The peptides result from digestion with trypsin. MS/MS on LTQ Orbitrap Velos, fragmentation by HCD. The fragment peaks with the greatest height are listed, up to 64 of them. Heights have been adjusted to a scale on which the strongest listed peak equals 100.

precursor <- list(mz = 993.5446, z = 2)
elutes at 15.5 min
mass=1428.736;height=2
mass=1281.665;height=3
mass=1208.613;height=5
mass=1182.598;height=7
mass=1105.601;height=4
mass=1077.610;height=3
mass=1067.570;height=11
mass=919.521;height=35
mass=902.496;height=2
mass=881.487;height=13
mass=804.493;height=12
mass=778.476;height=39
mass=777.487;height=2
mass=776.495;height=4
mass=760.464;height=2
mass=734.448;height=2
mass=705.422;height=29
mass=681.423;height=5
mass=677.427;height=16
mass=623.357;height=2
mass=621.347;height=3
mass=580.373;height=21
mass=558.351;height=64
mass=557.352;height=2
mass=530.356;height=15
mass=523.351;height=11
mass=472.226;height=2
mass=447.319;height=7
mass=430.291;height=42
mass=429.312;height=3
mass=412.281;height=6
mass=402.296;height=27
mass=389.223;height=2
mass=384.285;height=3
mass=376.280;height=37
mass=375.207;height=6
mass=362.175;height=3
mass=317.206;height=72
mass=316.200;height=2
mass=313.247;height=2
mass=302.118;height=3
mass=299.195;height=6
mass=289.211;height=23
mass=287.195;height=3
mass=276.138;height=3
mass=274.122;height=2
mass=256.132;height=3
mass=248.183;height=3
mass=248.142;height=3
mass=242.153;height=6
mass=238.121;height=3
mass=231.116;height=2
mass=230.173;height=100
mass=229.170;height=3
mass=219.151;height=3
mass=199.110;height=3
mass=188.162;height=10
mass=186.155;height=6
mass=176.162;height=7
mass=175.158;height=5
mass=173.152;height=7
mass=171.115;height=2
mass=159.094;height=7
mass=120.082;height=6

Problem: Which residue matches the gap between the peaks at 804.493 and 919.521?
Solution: The spacing of 115.028 matches aspartate (D), whose residue mass is 115.027.

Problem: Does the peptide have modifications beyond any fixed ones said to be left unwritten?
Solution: Yes, this peptide carries a TMT 6/10/11-plex tag on the N-terminus and a TMT 6/10/11-plex tag on K13.

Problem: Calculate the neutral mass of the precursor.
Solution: 1985.075 Da, which is the difference m/z − 1.00728 multiplied by 2.

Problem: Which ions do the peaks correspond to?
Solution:
- 376.280: y(1)
- 523.351: y(2)
- 580.373: y(3)
- 681.423: y(4)
- 778.476: y(5)
- 881.487: y(6)
- 1067.570: y(7)
- 1182.598: y(8)
- 1281.665: y(9)
- 1428.736: y(10)
- 317.206: b(1)
- 430.291: b(2)
- 558.351: b(3)
- 705.422: b(4)
- 804.493: b(5)
- 919.521: b(6)
- 1105.601: b(7)
- 1208.613: b(8)
- 760.464: y(5)-H2O
- 412.281: b(2)-H2O
- 902.496: b(6)-NH3
- 289.211: a(1)
- 402.296: a(2)
- 530.356: a(3)
- 677.427: a(4)
- 776.495: a(5)
- 1077.610: a(7)
- 171.115: PT-CO internal
- 199.110: PT internal
- 238.121: PTG-H2O internal
- 242.153: IQ internal
- 248.142: QF-CO internal
- 256.132: PTG internal
- 274.122: DW-CO internal
- 276.138: QF internal
- 302.118: DW internal
- 362.175: FVD internal
- 375.207: QFV internal
- 389.223: IQF internal
- 120.082: imm F
- 159.094: imm W
- 230.173: cleaved tag

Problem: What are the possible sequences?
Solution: [TMT6plex]-SIQFVDWCPTGFK[TMT6plex] (confident)

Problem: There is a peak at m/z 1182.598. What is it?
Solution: The signal at m/z 1182.598 is annotated y(8): the last 8 residues (DWCPTGFK), charge 1+.

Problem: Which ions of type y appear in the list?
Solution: y1, y2, y3, y4, y5, y6, y7, y8, y9 and y10.